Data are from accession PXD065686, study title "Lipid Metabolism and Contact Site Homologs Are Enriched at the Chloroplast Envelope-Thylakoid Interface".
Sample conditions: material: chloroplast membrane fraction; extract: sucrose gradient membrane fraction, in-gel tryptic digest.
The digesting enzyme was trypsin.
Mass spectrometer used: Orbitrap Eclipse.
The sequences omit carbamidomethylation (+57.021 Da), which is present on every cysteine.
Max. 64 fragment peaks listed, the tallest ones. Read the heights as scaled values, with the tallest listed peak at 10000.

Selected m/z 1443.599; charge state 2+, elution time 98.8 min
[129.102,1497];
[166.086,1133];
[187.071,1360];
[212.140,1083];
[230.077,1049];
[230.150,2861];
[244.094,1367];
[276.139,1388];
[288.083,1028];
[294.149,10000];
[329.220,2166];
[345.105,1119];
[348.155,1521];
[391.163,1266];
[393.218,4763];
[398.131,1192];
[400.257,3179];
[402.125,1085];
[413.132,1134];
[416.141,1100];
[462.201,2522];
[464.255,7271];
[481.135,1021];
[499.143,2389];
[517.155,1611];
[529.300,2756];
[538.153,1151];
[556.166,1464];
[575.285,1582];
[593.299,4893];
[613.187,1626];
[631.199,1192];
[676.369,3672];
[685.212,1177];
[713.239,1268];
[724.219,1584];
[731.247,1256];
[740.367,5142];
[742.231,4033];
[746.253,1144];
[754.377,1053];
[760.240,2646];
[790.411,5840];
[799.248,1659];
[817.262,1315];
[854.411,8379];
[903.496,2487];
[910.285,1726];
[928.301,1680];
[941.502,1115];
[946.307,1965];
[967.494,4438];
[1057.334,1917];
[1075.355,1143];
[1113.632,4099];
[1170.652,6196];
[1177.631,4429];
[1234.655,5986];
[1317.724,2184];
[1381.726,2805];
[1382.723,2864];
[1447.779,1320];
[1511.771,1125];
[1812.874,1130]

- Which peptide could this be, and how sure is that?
  GGDDGDGGEGEEGDEEFGPLLNFEAVM[Oxidation]K
Reliability: 0.99

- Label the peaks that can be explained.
  294.15 -> y2; 393.22 -> y3; 464.26 -> y4; 593.30 -> y5; 740.37 -> y6; 854.41 -> y7; 967.49 -> y8; 1177.63 -> y10; 1234.66 -> y11; 1381.73 -> y12; 230.08 -> b3; 345.11 -> b4; 402.13 -> b5; 517.16 -> b6; 631.20 -> b8; 760.24 -> b9; 817.26 -> b10; 946.31 -> b11; 1075.36 -> b12; 129.10 -> y1-18; 230.15 -> y2-64; 276.14 -> y2-18; 329.22 -> y3-64; 400.26 -> y4-64; 529.30 -> y5-64; 575.29 -> y5-18; 676.37 -> y6-64; 790.41 -> y7-64; 903.50 -> y8-64; 1113.63 -> y10-64; 1170.65 -> y11-64; 1317.72 -> y12-64; 499.14 -> b6-18; 556.17 -> b7-18; 613.19 -> b8-18; 742.23 -> b9-18; 799.25 -> b10-18; 928.30 -> b11-18; 1057.33 -> b12-18; 187.07 -> int GE; 244.09 -> int GGE; 288.08 -> int GDD; 348.16 -> int FEA; 391.16 -> int NFE; 462.20 -> int NFEA; 1382.72 -> y12 isotope

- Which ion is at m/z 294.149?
  At m/z 294.149: y2, corresponding to the last 2 residues (MK), charge 1+.

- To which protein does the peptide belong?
  Retention in endoplasmic reticulum protein 1 (KIW84_057145, A0A9D5ANF8, Pisum sativum), residues 90 to 117.